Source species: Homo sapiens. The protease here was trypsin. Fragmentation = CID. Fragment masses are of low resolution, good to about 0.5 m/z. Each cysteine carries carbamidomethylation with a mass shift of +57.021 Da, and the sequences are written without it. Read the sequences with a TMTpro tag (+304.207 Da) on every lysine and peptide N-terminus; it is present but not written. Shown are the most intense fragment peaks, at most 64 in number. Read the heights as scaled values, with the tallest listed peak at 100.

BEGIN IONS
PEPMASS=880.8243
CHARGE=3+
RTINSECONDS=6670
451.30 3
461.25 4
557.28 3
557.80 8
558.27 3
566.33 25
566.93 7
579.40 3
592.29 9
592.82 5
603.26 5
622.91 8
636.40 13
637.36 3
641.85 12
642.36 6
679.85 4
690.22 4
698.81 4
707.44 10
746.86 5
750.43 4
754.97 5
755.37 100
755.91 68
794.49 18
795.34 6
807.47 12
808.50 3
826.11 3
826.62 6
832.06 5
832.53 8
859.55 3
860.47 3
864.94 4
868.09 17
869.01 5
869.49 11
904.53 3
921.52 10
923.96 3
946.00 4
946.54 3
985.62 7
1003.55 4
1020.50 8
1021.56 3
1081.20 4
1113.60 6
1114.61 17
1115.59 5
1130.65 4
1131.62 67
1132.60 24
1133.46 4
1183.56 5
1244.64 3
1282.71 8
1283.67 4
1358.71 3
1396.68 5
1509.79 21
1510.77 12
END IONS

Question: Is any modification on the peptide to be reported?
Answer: No, none to report.

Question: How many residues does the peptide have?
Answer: 19 residues.

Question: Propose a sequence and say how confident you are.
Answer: AFLASPEYVNLPINGNGKQ
Assignment confidence: very strong

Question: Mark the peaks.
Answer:
* 461.25 = y_6++
* 566.33 = y_8++
* 579.40 = y_2
* 592.29 = b_8++
* 622.91 = y_9++
* 636.40 = y_3 or b_3
* 641.85 = b_9++
* 679.85 = y_10++
* 707.44 = b_4
* 750.43 = y_4
* 755.37 = b_11++
* 794.49 = b_5
* 795.34 = b_5 isotope
* 807.47 = y_5
* 808.50 = y_5 isotope
* 860.47 = b_13++
* 904.53 = y_6-NH3
* 921.52 = y_6
* 923.96 = y_14++
* 946.00 = b_15++
* 1020.50 = b_7
* 1021.56 = b_7 isotope
* 1113.60 = y_8-H2O
* 1114.61 = y_8-NH3
* 1115.59 = y_8-NH3 isotope
* 1131.62 = y_8
* 1132.60 = y_8 isotope
* 1183.56 = b_8
* 1244.64 = y_9
* 1282.71 = b_9
* 1283.67 = b_9 isotope
* 1358.71 = y_10
* 1396.68 = b_10
* 1509.79 = b_11
* 1510.77 = b_11 isotope

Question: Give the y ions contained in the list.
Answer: y2, y4, y5, y6, y8, y9, y10 and y14.

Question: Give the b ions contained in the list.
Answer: b4, b5, b7, b8, b9, b10, b11, b13 and b15.

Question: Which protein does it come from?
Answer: Glutathione S-transferase P (GSTP1, P09211), residues 192 to 210.